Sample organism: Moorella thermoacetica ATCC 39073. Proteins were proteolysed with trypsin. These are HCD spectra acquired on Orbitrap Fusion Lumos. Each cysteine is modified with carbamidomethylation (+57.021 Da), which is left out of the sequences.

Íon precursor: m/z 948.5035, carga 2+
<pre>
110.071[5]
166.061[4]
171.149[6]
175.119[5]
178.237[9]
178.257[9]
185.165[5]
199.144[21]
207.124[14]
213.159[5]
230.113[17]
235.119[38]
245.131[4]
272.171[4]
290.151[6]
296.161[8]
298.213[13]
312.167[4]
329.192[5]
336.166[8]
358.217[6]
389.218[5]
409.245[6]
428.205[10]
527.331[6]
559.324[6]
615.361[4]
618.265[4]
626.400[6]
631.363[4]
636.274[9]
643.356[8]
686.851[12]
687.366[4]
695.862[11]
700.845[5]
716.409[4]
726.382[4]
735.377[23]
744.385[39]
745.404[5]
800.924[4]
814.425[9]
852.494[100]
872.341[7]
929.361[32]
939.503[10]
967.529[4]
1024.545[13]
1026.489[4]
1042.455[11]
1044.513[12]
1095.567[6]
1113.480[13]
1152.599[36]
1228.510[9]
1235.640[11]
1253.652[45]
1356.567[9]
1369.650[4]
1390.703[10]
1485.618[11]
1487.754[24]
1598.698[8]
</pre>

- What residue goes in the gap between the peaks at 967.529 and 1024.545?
  The gap amounts to 57.016; the matching residue is glycine (G) at residue mass 57.021.

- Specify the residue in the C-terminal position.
  The residue is arginine (R).

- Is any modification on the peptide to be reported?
  Yes, record cyclisation to pyroglutamate on the N-terminus.

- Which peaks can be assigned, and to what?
  y(1) (175.119), y(2) (272.171), y(3) (329.192), y(5) (527.331), y(6) (626.400), y(8) (852.494), y(9) (967.529), y(10) (1024.545), y(11) (1095.567), y(12) (1152.599), y(13) (1253.652), y(14) (1390.703), y(14)^2 (695.862), y(15) (1487.754), y(15)^2 (744.385), y(16)^2 (800.924), b(3) (296.161), b(4) (409.245), b(6) (643.356), b(11) (1044.513), y(3)-17 (312.167), y(13)-18 (1235.640), y(14)-18^2 (686.851), y(15)-18^2 (735.377), b(7)-18 (726.382), b(11)-18 (1026.489), a(6) (615.361), parent-18^2 (939.503), int VV-28 (171.149), int VV (199.144), int PH-28 (207.124), int TGA (230.113), int PH (235.119), int AIL (298.213), int PHT (336.166), H immonium (110.071)

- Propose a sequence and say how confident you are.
  (-17.03)-QAILPHTGAGDPEVVVGPR
Confidence: 99%

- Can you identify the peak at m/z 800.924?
  At m/z 800.924: y(16)^2, corresponding to the last 16 residues (LPHTGAGDPEVVVGPR), charge 2+.

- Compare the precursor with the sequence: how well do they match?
  The calculated m/z is 948.5023, so the error is +1.2 ppm.